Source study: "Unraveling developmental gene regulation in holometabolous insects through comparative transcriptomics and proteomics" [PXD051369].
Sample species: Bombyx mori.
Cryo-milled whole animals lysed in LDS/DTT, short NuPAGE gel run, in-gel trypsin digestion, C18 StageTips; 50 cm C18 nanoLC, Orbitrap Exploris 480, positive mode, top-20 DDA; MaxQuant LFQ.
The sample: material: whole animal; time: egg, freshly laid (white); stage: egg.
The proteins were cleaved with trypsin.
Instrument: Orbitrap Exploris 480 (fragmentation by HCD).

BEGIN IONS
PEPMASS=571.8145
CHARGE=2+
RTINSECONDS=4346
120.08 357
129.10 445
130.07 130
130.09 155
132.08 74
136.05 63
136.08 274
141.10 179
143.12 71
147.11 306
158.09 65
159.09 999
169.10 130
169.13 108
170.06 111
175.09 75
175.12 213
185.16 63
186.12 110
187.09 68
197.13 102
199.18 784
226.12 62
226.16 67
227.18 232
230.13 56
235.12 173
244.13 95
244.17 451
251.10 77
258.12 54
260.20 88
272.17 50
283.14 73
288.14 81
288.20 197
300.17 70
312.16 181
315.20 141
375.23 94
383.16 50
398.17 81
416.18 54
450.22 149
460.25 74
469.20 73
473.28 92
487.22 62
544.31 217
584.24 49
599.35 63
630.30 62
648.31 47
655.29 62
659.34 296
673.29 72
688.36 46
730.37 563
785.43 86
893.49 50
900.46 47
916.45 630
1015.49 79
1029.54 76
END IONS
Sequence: ILWADAGTAPK
ID confidence: secure
Elemental formula: C53H83N13O15; Mass error: +1.1 ppm; Explained intensity: 59%; Observed mass: 1141.614 Da; Residues whose order the peaks leave open: G7-T8
Marked peaks: 147.11: y1; 244.17: y2; 315.20: y3; 473.28: y5; 544.31: y6; 659.34: y7; 730.37: y8; 916.45: y9; 1029.54: y10; 227.18: b2; 129.10: y1-H2O; 130.09: y1-NH3; 226.16: y2-H2O; 450.22: y9-NH3++; 199.18: a2; 141.10: AP-CO internal; 169.10: AP internal; 258.12: WA internal; 300.17: LW internal; 159.09: Imm-W